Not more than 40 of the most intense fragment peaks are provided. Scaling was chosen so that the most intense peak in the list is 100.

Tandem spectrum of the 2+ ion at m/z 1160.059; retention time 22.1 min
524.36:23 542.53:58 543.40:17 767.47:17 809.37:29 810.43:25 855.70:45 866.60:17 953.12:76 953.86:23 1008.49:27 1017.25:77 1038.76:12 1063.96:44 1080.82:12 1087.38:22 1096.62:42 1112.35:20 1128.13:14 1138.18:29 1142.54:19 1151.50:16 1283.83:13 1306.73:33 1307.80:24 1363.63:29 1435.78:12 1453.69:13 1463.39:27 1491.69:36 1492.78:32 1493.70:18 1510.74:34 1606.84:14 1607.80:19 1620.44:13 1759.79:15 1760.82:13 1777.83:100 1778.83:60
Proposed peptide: GNDGAP(+15.99)GKNGERGGP(+15.99)GGPGLP(+15.99)GPAGK
Confidence: 0.35
Could also be: something else [0.65]
Peak assignments: 1777.83 is b20+, 1017.25 is y23++, 953.12 is y21++, 1778.83 is b20+ iso1, 1510.74 is b17+, 1306.73 is y15+, 1492.78 is y17+, 809.37 is b9-H2O+, 1307.80 is y15+ iso1, 524.36 is y6-H2O+, 1607.80 is b18+, 866.60 is y10+, 1759.79 is b20-H2O+, 1606.84 is y18+, 1453.69 is b16+, 1435.78 is y16+

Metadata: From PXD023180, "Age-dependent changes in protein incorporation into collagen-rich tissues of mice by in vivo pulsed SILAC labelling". Species of origin: Mus musculus. Sample details: treatment: pulsed SILAC heavy lysine diet. For digestion, trypsin was used. Fragmentation by CID. Expect fragment mass errors of up to 0.5 m/z.